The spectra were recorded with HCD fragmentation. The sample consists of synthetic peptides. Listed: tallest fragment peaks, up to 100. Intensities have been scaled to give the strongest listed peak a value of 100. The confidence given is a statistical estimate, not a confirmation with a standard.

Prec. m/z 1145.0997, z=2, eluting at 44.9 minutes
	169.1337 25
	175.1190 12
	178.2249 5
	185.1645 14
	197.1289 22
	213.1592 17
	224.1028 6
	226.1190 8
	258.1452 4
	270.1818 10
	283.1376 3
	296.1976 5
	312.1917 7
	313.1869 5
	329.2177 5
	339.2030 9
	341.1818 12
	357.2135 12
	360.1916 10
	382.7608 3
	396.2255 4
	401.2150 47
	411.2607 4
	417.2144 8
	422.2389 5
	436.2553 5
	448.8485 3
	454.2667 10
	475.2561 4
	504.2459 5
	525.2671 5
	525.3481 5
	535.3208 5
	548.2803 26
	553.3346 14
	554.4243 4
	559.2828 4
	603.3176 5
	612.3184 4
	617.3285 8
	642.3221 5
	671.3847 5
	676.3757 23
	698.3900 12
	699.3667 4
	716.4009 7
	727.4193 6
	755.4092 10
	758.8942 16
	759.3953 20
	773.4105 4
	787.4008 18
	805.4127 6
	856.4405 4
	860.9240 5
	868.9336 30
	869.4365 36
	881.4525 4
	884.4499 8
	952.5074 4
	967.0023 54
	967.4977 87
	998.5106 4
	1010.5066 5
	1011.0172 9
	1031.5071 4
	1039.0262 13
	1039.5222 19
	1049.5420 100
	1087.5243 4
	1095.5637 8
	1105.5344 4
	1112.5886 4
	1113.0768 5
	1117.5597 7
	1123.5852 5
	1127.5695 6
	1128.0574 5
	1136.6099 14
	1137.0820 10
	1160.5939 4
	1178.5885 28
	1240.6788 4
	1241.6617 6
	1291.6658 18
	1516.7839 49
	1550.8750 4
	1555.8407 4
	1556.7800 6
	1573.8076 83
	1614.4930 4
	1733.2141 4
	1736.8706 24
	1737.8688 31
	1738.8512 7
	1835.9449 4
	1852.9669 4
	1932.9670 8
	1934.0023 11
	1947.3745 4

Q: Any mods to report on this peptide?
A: None.

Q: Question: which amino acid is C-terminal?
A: R (arginine).

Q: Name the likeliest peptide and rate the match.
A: VLGSPVYGPQLEPFEKFPER
Confidence in the match: 99%

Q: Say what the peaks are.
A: 1049.5420: y8+, 967.4977: y16++ 13C, 1573.8076: y13+, 967.0023: y16++, 1516.7839: y12+, 401.2150: y3+, 869.4365: y14++ 13C, 1737.8688: y14+ 13C, 868.9336: y14++, 1178.5885: y9+, 548.2803: y4+, 169.1337: int PV-CO, 1736.8706: y14+, 676.3757: y5+, 197.1289: int PV, 759.3953: y12++ 13C, 1039.5222: y18++ 13C, 787.4008: y13++, 1291.6658: y10+, 213.1592: b2+, 758.8942: y12++, 185.1645: a2+, 553.3346: b6+, 1039.0262: y18++, 175.1190: y1+, 357.2135: b4+, 341.1818: int GSPV, 698.3900: b7-H2O+, 454.2667: b5+, 360.1916: int PVY, 270.1818: b3+, 755.4092: b8-H2O+, 1011.0172: y17++ 13C, 339.2030: b4-H2O+, 1095.5637: y19++, 226.1190: int PQ, 417.2144: int PVYG, 1932.9670: y16+, 716.4009: b7+, 805.4127: y6+, 1556.7800: y13-NH3+, 535.3208: b6-H2O+, 1010.5066: y17++, 642.3221: int PVYGPQ, 329.2177: a4+, 436.2553: b5-H2O+, 258.1452: int EK, 1240.6788: b12+, 1160.5939: y9-H2O+, 773.4105: b8+, 998.5106: b10+, 396.2255: int GPQL, 1835.9449: y15+, 952.5074: y7+, 283.1376: int GPQ

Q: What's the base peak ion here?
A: Peak at m/z 1049.5420, assigned y8+: the last 8 residues (PFEKFPER), charge 1+.

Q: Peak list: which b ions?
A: b2, b3, b4, b5, b6, b7, b8, b10 and b12.